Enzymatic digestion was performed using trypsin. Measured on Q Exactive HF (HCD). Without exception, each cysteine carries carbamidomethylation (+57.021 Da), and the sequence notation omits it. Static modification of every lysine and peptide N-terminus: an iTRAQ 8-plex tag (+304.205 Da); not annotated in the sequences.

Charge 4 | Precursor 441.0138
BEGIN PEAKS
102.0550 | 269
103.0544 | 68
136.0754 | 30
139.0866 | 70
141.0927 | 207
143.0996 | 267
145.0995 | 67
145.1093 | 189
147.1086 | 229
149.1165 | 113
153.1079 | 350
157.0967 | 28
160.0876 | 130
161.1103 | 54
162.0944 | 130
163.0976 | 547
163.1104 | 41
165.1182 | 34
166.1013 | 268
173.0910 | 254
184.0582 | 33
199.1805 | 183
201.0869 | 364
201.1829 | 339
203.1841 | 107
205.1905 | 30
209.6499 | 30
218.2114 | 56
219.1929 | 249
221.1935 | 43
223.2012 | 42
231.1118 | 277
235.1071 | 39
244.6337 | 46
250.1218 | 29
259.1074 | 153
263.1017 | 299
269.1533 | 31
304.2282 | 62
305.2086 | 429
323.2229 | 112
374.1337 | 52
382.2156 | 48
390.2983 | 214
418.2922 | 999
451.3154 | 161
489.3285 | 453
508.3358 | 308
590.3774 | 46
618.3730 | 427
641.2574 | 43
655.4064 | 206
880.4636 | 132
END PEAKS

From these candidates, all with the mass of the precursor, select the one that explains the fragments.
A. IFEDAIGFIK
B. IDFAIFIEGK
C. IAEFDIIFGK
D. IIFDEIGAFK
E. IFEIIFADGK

C - IAEFDIIFGK.

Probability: 0.99
Assigned peaks:
imm. E 102.0550
intact tag 305.2086
a1 390.2983
b1 418.2922
y1 451.3154
b2 489.3285
y2 508.3358
a3 590.3774
b3 618.3730
y3 655.4064
b5 880.4636